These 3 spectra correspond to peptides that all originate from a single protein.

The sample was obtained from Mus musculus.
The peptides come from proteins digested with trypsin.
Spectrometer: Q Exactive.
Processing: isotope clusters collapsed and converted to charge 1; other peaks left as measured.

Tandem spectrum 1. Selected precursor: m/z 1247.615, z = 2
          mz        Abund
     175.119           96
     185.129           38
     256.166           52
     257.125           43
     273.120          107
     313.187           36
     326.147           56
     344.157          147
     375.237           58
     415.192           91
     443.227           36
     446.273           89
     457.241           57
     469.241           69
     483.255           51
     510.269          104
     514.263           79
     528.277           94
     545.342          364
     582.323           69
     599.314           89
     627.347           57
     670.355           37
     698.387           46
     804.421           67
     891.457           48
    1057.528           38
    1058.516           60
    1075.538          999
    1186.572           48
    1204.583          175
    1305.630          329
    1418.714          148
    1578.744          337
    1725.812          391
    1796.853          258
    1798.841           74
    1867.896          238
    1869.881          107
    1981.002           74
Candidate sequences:
1. VASGQALAAFC[Carbamidomethyl]LTEPSSGSDVASIR	0.99
Peak labels:
ion	m/z
y11	1075.538
y16	1725.812
y5	545.342
y15	1578.744
y13	1305.630
y17	1796.853
y18	1867.896
y12	1204.583
y14	1418.714
internal ASGQ	344.157
internal SGQ	273.120
y1	175.119
y4	446.273
b6	514.263
y8	804.421
b11-H2O	1058.516
y3	375.237
b7	627.347
internal ALA	256.166
y9	891.457
y12-H2O	1186.572
b8	698.387
internal GQA	257.125
internal AL	185.129
y11-H2O	1057.528
internal QAL	313.187
b5	443.227

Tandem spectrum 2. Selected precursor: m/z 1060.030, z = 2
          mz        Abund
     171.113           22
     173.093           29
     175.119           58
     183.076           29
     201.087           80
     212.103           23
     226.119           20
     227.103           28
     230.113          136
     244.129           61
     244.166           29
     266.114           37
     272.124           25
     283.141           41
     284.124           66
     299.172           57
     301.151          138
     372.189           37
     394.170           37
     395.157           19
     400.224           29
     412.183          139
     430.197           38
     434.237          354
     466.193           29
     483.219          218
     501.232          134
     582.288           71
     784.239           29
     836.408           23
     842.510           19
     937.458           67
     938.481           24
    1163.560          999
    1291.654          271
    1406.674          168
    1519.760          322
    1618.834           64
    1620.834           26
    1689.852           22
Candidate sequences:
1. EATQAVLDKPETLSSDASTR	0.99
Peak labels:
ion	m/z
y11	1163.560
y4	434.237
y14	1519.760
y12	1291.654
b5-H2O	483.219
y13	1406.674
b4-H2O	412.183
internal ATQ	301.151
internal TQ	230.113
b5	501.232
b2	201.087
y11^2	582.288
y9	937.458
b3-H2O	284.124
y15	1618.834
internal DK	244.129
y1	175.119
internal QAV	299.172
internal ATQ-H2O	283.141
b4	430.197
internal ATQA	372.189
b2-H2O	183.076
a2	173.093
internal PE	227.103
b9-H2O	938.481
y8	836.408
internal TQ-H2O	212.103
internal AV	171.113
y16	1689.852

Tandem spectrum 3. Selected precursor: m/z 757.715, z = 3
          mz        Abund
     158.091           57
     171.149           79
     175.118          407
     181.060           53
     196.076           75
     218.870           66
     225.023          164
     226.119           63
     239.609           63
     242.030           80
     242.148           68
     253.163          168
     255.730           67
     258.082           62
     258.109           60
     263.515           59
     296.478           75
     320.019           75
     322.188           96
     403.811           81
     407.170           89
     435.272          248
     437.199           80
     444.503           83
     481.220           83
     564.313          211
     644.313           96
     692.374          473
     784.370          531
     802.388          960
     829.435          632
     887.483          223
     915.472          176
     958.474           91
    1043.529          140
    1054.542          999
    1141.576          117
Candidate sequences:
1. IRENMASLQSSPQHQELFR	0.99
Peak labels:
ion	m/z
y8	1054.542
b7	802.388
y6	829.435
b7-H2O	784.370
y5	692.374
y1	175.118
y3	435.272
a8	887.483
y4	564.313
b8	915.472
b2-NH3	253.163
b9	1043.529
y9	1141.576
b5	644.313
y2	322.188
internal LQ	242.148
internal PQ	226.119
internal QE	258.109
y1-NH3	158.091

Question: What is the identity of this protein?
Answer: Very long-chain specific acyl-CoA dehydrogenase, mitochondrial (Acadvl, P50544).

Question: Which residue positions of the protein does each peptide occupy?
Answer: EATQAVLDKPETLSSDASTR (44-63), VASGQALAAFCLTEPSSGSDVASIR (206-230), IRENMASLQSSPQHQELFR (615-633).

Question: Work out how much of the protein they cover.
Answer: 10% (64 of 656 residues).